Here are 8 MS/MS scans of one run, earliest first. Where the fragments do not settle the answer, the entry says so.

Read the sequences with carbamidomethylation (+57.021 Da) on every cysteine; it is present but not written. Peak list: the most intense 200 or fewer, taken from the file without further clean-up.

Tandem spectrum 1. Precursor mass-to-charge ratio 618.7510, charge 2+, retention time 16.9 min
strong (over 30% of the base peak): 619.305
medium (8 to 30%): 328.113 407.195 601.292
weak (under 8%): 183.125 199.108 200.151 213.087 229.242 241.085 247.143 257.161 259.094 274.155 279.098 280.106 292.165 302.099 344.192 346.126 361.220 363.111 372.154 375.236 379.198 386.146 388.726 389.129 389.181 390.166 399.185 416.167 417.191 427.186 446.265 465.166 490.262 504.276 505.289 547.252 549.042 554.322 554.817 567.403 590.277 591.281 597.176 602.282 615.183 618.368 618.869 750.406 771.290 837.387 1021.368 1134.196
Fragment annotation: no ion series assigned
What it could be: not identified
Precursor neutral mass: 1235.487 Da

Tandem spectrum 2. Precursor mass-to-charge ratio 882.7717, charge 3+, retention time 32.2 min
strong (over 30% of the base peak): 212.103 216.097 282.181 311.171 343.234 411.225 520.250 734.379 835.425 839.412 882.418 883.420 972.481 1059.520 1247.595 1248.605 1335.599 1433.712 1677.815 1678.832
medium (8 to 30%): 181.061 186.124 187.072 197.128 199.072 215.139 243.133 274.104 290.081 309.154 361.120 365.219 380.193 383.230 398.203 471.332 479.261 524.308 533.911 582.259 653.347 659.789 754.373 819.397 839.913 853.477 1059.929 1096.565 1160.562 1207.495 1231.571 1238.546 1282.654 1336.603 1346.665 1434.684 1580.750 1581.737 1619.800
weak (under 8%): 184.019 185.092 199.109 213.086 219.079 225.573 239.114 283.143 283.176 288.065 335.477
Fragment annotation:
343.23	y3 +PVK
471.33	y4 +K
853.48	y8
1096.57	y10 +NE
1282.65	y12 +GE
1580.75	y15 +PNS
1677.82	y16 +P
839.41	y16++
216.10	b2 +SQ
199.07	b2-NH3
479.26	b5-H2O
1346.67	b13-H2O
274.10	SGE internal
282.18	PAL internal
309.15	PPN internal
411.23	PALE internal
524.31	PALEL internal
653.35	PALELE internal
839.91	y16++ 13C
1678.83	y16 13C
What it could be:
1) SQPALELETPPNSGENEGSTHKPVK: 0.90
Calculated monoisotopic mass: 2645.2933 Da | Explained intensity: 37% | Backbone bonds with an ion: 8 of 24 | Taxon: Leishmania mexicana | Precursor neutral mass: 2645.293 Da

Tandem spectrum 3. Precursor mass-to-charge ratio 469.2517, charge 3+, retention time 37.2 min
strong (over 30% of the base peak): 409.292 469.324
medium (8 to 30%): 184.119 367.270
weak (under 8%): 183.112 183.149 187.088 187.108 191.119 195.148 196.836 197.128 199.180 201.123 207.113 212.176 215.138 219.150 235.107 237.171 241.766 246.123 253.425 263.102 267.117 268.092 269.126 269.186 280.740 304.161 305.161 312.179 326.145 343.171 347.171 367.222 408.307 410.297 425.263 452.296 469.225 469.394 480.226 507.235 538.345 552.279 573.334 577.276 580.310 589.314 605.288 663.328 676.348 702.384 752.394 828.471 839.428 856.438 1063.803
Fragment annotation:
304.16	y2 +ER
605.29	y5 +TAE
580.31	y10++
589.31	b5
702.38	b6 +L
219.15	a2
305.16	y2 13C
What it could be:
1) VFADRLVTAEER: 0.50
Precursor neutral mass: 1404.733 Da

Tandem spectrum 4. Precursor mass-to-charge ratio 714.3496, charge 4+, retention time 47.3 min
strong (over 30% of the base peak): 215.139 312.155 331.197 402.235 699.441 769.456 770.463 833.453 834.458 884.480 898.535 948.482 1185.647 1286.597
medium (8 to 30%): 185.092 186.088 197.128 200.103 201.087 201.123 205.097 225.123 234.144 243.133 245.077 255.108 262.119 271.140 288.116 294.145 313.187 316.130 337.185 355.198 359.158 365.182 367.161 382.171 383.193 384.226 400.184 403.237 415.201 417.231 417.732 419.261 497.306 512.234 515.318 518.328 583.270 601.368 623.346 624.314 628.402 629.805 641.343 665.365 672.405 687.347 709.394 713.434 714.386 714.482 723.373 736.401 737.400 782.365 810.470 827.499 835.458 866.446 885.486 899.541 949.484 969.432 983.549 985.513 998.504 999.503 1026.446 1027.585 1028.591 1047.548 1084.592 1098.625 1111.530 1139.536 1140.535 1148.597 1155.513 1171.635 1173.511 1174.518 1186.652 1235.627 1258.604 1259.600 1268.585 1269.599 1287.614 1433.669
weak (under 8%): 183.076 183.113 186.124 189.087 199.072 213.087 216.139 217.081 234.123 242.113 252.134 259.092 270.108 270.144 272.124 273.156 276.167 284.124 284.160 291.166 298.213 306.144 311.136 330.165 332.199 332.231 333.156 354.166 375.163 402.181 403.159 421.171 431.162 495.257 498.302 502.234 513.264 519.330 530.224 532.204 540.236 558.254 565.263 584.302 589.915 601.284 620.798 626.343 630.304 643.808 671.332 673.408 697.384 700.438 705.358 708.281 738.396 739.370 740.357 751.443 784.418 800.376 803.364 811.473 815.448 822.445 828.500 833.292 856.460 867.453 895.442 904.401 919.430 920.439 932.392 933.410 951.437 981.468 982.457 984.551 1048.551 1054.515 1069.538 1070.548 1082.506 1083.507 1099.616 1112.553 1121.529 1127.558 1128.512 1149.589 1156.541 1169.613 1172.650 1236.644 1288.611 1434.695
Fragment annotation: no ion series assigned
What it could be: unassigned
Precursor neutral mass: 2853.369 Da
A peptide near this m/z would explain some peaks: ELSAEAQALIAPSK/2 at m/z 714.39, with y2 234.14, b2 243.13, b3 330.17, y3 331.20, y4 402.24, y5 515.32, b6 601.28, y6 628.40, y7 699.44, b8 800.38, y8 827.50, y9 898.54, y10 1027.59, y12 1185.65

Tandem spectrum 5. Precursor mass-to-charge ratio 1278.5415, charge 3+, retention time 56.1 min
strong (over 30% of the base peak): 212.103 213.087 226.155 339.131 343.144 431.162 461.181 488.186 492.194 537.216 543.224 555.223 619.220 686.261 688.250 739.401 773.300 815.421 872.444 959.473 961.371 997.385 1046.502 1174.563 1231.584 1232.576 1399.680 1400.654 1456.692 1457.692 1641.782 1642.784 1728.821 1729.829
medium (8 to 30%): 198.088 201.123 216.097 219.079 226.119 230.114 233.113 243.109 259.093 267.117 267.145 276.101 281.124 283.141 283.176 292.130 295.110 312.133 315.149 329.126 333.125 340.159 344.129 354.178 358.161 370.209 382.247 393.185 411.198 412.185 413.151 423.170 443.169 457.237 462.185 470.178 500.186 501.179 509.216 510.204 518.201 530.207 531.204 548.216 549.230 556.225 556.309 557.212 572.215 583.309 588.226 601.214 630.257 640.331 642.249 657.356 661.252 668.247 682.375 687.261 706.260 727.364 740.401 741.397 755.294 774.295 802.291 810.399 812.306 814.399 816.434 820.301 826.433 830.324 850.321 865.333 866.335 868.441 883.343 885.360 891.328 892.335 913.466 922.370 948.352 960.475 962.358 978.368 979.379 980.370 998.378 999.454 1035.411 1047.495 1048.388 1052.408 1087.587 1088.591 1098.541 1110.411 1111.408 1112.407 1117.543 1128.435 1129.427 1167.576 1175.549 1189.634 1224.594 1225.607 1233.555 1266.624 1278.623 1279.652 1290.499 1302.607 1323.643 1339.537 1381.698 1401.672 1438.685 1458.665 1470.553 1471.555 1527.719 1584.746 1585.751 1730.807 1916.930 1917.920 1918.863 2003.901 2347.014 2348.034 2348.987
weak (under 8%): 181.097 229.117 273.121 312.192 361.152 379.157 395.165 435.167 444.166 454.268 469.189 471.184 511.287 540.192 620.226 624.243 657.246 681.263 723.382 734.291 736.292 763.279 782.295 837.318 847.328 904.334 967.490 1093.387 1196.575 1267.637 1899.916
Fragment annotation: no ion series assigned
What it could be: no reliable match
Precursor neutral mass: 3832.603 Da

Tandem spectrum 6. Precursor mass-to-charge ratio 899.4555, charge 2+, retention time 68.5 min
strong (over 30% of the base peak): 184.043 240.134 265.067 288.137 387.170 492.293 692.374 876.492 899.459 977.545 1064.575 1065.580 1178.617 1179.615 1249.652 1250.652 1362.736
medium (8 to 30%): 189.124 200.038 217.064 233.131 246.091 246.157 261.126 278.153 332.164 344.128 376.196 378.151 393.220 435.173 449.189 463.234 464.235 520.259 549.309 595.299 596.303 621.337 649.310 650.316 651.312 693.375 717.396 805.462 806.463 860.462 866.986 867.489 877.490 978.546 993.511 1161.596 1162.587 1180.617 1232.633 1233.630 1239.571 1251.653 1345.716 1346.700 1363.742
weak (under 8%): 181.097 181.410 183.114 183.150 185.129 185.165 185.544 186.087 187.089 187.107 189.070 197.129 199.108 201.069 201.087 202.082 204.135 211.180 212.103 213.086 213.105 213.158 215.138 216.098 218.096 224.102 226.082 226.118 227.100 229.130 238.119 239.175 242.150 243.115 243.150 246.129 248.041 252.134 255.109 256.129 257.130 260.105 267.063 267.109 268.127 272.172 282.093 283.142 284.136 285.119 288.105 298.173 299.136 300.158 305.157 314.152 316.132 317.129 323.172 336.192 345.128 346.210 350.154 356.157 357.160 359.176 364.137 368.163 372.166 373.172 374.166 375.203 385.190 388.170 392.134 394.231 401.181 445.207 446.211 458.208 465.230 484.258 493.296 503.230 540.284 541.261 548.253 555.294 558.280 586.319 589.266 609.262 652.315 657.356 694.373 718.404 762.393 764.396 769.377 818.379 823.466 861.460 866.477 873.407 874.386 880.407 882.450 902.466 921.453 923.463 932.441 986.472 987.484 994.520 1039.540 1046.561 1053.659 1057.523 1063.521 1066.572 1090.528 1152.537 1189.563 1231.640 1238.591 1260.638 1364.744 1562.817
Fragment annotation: no ion series assigned
What it could be: no peptide assigned
Precursor neutral mass: 1796.896 Da

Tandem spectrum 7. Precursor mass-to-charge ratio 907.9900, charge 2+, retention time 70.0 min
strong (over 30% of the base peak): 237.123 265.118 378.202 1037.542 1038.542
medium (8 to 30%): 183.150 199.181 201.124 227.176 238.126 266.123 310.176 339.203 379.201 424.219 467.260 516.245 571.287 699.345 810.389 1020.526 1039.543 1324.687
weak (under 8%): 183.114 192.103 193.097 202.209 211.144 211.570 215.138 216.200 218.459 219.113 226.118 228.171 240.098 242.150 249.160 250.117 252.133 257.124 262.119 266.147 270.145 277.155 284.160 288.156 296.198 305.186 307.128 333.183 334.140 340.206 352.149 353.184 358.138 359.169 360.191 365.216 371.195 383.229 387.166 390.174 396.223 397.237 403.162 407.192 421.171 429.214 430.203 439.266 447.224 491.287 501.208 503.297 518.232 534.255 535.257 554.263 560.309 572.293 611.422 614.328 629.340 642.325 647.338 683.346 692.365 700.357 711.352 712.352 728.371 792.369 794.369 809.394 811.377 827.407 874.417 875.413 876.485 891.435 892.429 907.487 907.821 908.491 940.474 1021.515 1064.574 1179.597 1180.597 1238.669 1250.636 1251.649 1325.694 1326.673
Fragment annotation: no ion series assigned
What it could be: no reliable match
Precursor neutral mass: 1813.965 Da

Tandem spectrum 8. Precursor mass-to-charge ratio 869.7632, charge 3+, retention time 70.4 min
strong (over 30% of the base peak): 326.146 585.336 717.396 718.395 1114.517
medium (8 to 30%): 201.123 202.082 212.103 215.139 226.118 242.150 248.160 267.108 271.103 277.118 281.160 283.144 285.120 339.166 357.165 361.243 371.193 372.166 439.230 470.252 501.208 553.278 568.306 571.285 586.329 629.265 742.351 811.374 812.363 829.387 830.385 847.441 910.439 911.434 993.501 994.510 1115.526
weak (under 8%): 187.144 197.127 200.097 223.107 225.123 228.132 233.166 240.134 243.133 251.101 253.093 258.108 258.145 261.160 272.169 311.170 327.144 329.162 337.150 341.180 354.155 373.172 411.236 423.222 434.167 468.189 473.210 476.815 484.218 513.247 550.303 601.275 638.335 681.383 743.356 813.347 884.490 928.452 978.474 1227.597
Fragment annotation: no ion series assigned
What it could be: unassigned
Precursor neutral mass: 2606.268 Da

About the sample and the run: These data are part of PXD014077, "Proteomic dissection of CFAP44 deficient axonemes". The sample under study is from Leishmania mexicana MHOM/GT/2001/U1103. Sample details: strain: MHOM/GT/2001/U1103 Cas9 T7; material: flagellar skeletons (axonemes) of promastigotes; genotype: parental (Cas9 T7); extract: detergent- and salt-insoluble flagellar skeleton fraction. Digestion of the proteins employed trypsin. Acquisition: HCD on Q Exactive.